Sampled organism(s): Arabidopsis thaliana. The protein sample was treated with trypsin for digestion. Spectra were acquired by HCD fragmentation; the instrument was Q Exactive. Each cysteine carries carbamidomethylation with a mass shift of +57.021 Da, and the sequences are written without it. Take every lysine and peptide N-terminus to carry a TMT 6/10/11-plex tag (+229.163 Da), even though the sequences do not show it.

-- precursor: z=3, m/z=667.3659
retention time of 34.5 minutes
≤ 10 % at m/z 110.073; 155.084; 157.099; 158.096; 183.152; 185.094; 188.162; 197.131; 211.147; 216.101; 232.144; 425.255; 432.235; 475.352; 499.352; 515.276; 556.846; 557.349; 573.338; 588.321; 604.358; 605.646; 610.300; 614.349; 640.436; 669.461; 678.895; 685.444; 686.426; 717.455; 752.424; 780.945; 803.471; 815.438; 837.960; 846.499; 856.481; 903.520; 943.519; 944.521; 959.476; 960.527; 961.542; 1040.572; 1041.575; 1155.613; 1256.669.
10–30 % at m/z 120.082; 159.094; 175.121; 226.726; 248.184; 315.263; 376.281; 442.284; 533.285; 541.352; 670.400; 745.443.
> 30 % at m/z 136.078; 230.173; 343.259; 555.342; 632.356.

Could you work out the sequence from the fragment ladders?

A precursor at m/z 667.3659 with charge 3+ means a neutral mass of 1999.076 Da.

y series, read from the C-terminus, starting from water plus a proton (19.018):
y1 175.121: +156.103 = R
y2 232.144: +57.023 = G
y4 442.284: +210.140 = maybe L/I + P; order not shown
y5 541.352: +99.068 = V
y6 670.400: +129.048 = E
y7 856.481: +186.081 = W
y8 943.519: +87.038 = S
y9 1040.572: +97.053 = P
MH+ exceeds the last y ion by 959.51, corresponding to residues left unassigned

The b-ion series, read from the N-terminus, with a start of 1.007 (one proton):
b2 432.235: +431.228 = maybe A + M, or D + S, after taking off the terminal +229.16; order not shown
b3 533.285: +101.050 = T
b4 632.356: +99.071 = V
b5 745.443: +113.087 = L/I
b6 846.499: +101.056 = T
b7 903.520: +57.021 = G
b8 960.527: +57.007 = G

That gives [gap 431.228]TVLTGGPSWEV[gap 210.140]GR; these steps do not settle the rest. Any L could be I.

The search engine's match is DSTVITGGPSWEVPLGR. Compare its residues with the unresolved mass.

Gap 431.228 -> (tmt)-DS (431.222)
Gap 210.140 -> PL (210.137)
Calculated mass 1999.058 Da; observed 1999.076 Da.

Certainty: secure, 99%
Fragment annotation: 158.10: y1-NH3+, 159.09: imm. W, 175.12: y1+, 216.10: internal-TGG, 230.17: cleaved tag, 232.14: y2+, 425.26: y4-NH3+, 432.24: b2+, 442.28: y4+, 515.28: b3-H2O+, 533.29: b3+, 541.35: y5+, 604.36: a4+, 614.35: b4-H2O+, 632.36: b4+, 670.40: y6+, 717.46: a5+, 745.44: b5+, 846.50: b6+, 856.48: y7+, 903.52: b7+, 943.52: y8+, 944.52: y8+ M+1, 960.53: b8+, 961.54: b8+ M+1, 1040.57: y9+